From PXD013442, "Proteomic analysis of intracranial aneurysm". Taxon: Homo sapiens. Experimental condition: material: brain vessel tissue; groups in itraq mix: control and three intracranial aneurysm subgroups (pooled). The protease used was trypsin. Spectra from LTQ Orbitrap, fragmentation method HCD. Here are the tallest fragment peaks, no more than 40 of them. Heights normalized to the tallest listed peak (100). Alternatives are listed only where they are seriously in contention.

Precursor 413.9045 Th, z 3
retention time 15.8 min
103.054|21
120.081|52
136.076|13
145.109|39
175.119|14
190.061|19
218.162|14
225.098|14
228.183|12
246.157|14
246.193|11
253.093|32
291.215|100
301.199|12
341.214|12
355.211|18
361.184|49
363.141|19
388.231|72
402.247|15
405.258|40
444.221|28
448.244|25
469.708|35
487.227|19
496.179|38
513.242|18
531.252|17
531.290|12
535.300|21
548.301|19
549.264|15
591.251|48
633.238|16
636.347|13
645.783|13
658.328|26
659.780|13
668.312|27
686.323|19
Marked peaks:
136.076 → imm. Y
145.109 → intact tag
175.119 → y1
246.157 → y2
355.211 → b3^2+
448.244 → b4^2+
531.290 → y4
ID: [iTRAQ4plex]-K[iTRAQ4plex]YEE[Carbamidomethyl]VAR (prob. 35%)
Neutral mass: 1238.692 Da